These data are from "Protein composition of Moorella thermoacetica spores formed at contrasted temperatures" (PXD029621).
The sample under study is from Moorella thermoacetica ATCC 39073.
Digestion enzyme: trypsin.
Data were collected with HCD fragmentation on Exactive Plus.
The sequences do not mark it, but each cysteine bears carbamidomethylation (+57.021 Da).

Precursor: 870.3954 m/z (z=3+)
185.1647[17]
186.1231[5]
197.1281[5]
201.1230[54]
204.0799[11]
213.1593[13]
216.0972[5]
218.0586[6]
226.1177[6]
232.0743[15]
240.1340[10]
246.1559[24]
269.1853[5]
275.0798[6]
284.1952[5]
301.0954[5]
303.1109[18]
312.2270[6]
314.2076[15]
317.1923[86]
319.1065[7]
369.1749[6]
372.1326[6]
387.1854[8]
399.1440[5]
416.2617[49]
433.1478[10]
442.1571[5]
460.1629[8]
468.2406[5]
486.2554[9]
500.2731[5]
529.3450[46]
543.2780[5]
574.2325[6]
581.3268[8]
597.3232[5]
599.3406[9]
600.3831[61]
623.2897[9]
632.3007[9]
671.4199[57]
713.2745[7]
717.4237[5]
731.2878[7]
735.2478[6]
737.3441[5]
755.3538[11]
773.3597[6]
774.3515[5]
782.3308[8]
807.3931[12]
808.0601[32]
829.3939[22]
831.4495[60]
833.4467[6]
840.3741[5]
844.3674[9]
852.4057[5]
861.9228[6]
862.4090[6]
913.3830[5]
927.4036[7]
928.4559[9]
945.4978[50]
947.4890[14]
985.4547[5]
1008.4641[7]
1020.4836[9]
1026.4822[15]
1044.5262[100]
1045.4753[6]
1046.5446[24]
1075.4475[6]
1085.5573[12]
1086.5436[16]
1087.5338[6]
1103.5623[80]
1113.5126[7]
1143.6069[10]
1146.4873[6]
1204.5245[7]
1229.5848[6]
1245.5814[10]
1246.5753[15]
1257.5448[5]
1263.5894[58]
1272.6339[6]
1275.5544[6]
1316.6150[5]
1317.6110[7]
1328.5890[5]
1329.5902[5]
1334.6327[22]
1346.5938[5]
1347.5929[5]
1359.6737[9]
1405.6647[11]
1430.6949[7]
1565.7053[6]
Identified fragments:
- y2, 246.1559
- y3, 317.1923
- y4, 416.2617
- y5, 529.3450
- y6, 600.3831
- y7, 671.4199
- y8, 831.4495
- y9, 945.4978
- y10, 1046.5446
- y11, 1103.5623
- y12, 1263.5894
- y12 2+, 632.3007
- y13, 1334.6327
- y14, 1405.6647
- y15, 1565.7053
- b2, 201.1230
- b3, 314.2076
- b5, 486.2554
- b8, 773.3597
- b12, 1204.5245
- b13, 1275.5544
- b14, 1346.5938
- y11-H2O, 1085.5573
- y11-NH3, 1086.5436
- y11-H2O 2+, 543.2780
- y12-H2O, 1245.5814
- y12-NH3, 1246.5753
- y12-H2O 2+, 623.2897
- y13-H2O, 1316.6150
- y13-NH3, 1317.6110
- y15-H2O 2+, 774.3515
- b5-H2O, 468.2406
- b8-H2O, 755.3538
- b10-H2O, 927.4036
- b11-H2O, 1026.4822
- b13-H2O, 1257.5448
- b14-H2O, 1328.5890
- int(LV-CO), 185.1647
- int(CA-CO), 204.0799
- int(LV), 213.1593
- int(TN), 216.0972
- int(CG), 218.0586
- int(CA), 232.0743
- int(NC), 275.0798
- int(ALV), 284.1952
- int(CGT-H2O), 301.0954
- int(CAA), 303.1109
- int(CGT), 319.1065
- int(LDGT), 387.1854
- int(CGTN), 433.1478
- b14-H2O iso1, 1329.5902
- b14 iso1, 1347.5929
First choice: SLLDGTGEDGVCAACGTNCAALVAAR (0.99)
Formula: C103H173N33O40S3
Monoisotopic mass: 2608.1680 Da
Share of listed intensity explained: 69%
Backbone bonds with an ion: 18 of 25
From protein: 5-hydroxybenzimidazole synthase BzaB (bzaB, Q2RHR5)
Organism: Moorella thermoacetica
Order not fixed by the main ion series: S1-L2, D4-G5, T6-E8, D9-V11, A25-R26